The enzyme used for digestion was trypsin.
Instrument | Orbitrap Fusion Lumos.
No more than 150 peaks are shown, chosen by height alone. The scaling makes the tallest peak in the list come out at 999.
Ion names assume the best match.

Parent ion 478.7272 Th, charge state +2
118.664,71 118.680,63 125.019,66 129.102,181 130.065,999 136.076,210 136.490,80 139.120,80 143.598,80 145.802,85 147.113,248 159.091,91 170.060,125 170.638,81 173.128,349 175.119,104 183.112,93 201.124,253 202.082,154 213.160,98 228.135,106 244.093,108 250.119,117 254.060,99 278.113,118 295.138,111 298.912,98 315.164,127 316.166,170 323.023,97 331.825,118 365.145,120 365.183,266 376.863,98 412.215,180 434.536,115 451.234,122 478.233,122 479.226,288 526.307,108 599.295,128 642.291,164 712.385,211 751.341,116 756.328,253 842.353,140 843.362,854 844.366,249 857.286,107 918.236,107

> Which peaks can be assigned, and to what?
y1 +K at 147.113 | y2 +W[+31.9898] at 365.183 | y4 +YN at 642.291 | y5 +N at 756.328 | y6 +S at 843.362 | b2 +IS at 201.124 | b3 +N at 315.164 | y1-H2O at 129.102 | b2-H2O at 183.112 | a2 at 173.128 | SNY internal at 365.145 | immonium Y at 136.076 | immonium W at 159.091 | y6+i at 844.366

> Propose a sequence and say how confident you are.
ISNYNW[+31.9898]K
Confidence: high

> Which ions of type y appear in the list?
y1, y2, y4, y5 and y6.